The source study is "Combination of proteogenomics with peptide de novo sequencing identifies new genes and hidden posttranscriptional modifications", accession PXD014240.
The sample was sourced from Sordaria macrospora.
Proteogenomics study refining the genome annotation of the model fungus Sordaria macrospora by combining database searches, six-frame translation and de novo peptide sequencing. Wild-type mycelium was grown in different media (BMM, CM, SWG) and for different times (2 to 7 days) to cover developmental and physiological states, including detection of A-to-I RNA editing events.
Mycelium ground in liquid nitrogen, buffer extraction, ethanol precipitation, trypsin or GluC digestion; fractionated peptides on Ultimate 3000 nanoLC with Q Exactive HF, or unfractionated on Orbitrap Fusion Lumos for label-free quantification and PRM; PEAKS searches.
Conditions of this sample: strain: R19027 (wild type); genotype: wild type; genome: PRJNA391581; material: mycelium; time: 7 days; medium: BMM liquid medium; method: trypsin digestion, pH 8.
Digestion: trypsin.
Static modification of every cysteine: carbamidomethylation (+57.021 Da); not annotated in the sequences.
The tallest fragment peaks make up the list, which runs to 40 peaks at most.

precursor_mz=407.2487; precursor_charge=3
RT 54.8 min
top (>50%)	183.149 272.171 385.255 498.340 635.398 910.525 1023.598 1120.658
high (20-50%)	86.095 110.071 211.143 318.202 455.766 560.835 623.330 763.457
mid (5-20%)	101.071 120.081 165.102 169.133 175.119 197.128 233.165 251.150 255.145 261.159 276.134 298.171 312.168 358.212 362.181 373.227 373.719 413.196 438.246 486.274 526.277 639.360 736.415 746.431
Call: VPLFQHLLPR [99%]
Modified residues: none
Calculated mass: 1218.7237 Da
Precursor error: +0.5 ppm
Intensity explained: 94%
Bond coverage: 9 of 9
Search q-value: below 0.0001
From protein: Alpha-1,4 glucan phosphorylase (SMACR_09126, A0A8S8ZGG3)
Location: 439-448
Organism: Sordaria macrospora
Ions assigned: 86.095 (L/I immonium), 101.071 (Q immonium), 110.071 (H immonium), 120.081 (F immonium), 169.133 (a2), 175.119 (y1), 183.149 (internal PL-CO), 197.128 (b2), 211.143 (internal PL), 233.165 (internal LF-CO), 251.150 (internal HL), 255.145 (y2-NH3), 261.159 (internal LF), 272.171 (y2), 276.134 (internal FQ), 318.202 (y5^2), 358.212 (internal PLF), 373.719 (y6-NH3^2), 385.255 (y3), 413.196 (internal FQH), 455.766 (y7^2), 486.274 (internal PLFQ), 498.340 (y4), 526.277 (internal LFQH), 560.835 (y9^2), 623.330 (internal PLFQH), 635.398 (y5), 736.415 (internal PLFQHL), 746.431 (y6-NH3), 763.457 (y6), 910.525 (y7), 1023.598 (y8), 1120.658 (y9)